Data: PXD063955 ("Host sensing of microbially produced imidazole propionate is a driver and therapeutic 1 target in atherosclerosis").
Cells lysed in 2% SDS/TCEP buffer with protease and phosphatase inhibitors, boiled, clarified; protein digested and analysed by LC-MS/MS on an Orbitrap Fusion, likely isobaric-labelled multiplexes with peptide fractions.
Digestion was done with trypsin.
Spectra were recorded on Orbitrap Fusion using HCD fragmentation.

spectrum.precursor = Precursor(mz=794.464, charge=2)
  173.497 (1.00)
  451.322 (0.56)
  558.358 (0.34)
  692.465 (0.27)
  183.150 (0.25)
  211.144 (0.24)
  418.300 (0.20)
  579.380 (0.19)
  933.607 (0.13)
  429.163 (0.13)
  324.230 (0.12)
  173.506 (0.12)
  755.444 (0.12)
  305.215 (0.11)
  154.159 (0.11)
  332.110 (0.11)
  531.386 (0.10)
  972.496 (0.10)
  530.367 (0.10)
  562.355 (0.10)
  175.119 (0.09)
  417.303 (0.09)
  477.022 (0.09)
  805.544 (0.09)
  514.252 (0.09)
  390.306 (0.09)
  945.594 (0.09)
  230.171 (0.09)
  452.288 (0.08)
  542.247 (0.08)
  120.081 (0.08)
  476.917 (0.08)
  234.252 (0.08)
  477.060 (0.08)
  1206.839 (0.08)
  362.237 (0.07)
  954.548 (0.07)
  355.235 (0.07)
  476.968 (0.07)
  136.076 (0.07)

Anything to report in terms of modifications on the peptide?
Yes. To be listed: a TMTpro tag on K11.

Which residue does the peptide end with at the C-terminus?
Lysine [K].

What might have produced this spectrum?
1. TDDPLLQLLQK(tmtpro) | 0.99

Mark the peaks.
whole tag 305.215
int PLL 324.230
b3 332.110
int LLQ 355.235
b4 429.163
y1 451.322
int PLLQ 452.288
a5 514.252
b5 542.247
y2-NH3 562.355
y2 579.380
y3 692.465
y4 805.544
y5 933.607

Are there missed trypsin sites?
Missed cleavages: none.

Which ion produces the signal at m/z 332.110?
You are looking at b3 at m/z 332.110, which corresponds to the first 3 residues (TDD), charge 1+.

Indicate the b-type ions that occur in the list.
b3, b4 and b5.

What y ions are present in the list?
y1, y2, y3, y4 and y5.